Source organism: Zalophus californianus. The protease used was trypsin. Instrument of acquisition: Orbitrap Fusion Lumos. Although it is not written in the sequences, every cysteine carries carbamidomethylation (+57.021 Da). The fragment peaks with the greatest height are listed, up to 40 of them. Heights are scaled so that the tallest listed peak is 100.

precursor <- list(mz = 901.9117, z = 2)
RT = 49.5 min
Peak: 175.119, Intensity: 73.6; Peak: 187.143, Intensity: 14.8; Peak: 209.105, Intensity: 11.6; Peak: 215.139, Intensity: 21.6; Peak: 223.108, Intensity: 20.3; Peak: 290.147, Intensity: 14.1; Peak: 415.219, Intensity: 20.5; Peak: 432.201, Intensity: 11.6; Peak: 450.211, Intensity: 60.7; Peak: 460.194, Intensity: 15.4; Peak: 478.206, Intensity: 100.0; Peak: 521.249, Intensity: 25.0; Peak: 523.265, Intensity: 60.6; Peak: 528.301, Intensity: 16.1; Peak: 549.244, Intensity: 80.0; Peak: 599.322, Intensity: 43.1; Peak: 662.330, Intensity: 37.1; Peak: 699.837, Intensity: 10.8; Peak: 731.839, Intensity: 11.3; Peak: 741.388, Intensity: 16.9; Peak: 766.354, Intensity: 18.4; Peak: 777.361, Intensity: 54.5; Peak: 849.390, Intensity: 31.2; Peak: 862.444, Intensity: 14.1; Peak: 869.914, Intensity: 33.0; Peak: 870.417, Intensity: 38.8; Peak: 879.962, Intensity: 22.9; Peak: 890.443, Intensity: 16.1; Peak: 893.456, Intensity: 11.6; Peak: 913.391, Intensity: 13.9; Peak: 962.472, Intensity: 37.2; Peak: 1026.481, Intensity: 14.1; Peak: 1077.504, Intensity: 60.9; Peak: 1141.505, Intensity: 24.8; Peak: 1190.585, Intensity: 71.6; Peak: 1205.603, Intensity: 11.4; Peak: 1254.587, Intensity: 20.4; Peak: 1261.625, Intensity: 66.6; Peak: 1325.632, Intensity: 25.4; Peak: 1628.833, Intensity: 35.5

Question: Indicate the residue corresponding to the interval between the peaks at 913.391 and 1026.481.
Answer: Peak-to-peak difference 113.090; matches leucine or isoleucine (L/I), residue mass 113.084.

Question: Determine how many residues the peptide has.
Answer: Length: 15 residues.

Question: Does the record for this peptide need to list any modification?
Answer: Yes (cyclisation to pyroglutamate on the N-terminus and oxidation on M9).

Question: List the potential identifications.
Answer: (-17.03)-QQTHALDIM(+15.99)QDSFNR - 99%

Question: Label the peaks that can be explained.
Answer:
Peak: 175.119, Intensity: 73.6 [y1]; Peak: 187.143, Intensity: 14.8 [unknown]; Peak: 209.105, Intensity: 11.6 [HA internal]; Peak: 215.139, Intensity: 21.6 [unknown]; Peak: 223.108, Intensity: 20.3 [unknown]; Peak: 290.147, Intensity: 14.1 [unknown]; Peak: 415.219, Intensity: 20.5 [unknown]; Peak: 432.201, Intensity: 11.6 [unknown]; Peak: 450.211, Intensity: 60.7 [a4]; Peak: 460.194, Intensity: 15.4 [b4-H2O]; Peak: 478.206, Intensity: 100.0 [b4]; Peak: 521.249, Intensity: 25.0 [a5]; Peak: 523.265, Intensity: 60.6 [y4]; Peak: 528.301, Intensity: 16.1 [unknown]; Peak: 549.244, Intensity: 80.0 [b5]; Peak: 599.322, Intensity: 43.1 [unknown]; Peak: 662.330, Intensity: 37.1 [b6]; Peak: 699.837, Intensity: 10.8 [unknown]; Peak: 731.839, Intensity: 11.3 [y12++]; Peak: 741.388, Intensity: 16.9 [unknown]; Peak: 766.354, Intensity: 18.4 [y6]; Peak: 777.361, Intensity: 54.5 [b7]; Peak: 849.390, Intensity: 31.2 [y7-CH4SO]; Peak: 862.444, Intensity: 14.1 [a8]; Peak: 869.914, Intensity: 33.0 [precursor-CH4SO++]; Peak: 870.417, Intensity: 38.8 [precursor-CH4SO++ isotope]; Peak: 879.962, Intensity: 22.9 [unknown]; Peak: 890.443, Intensity: 16.1 [b8]; Peak: 893.456, Intensity: 11.6 [unknown]; Peak: 913.391, Intensity: 13.9 [y7]; Peak: 962.472, Intensity: 37.2 [y8-CH4SO]; Peak: 1026.481, Intensity: 14.1 [y8]; Peak: 1077.504, Intensity: 60.9 [y9-CH4SO]; Peak: 1141.505, Intensity: 24.8 [y9]; Peak: 1190.585, Intensity: 71.6 [y10-CH4SO]; Peak: 1205.603, Intensity: 11.4 [unknown]; Peak: 1254.587, Intensity: 20.4 [y10]; Peak: 1261.625, Intensity: 66.6 [y11-CH4SO]; Peak: 1325.632, Intensity: 25.4 [y11]; Peak: 1628.833, Intensity: 35.5 [unknown]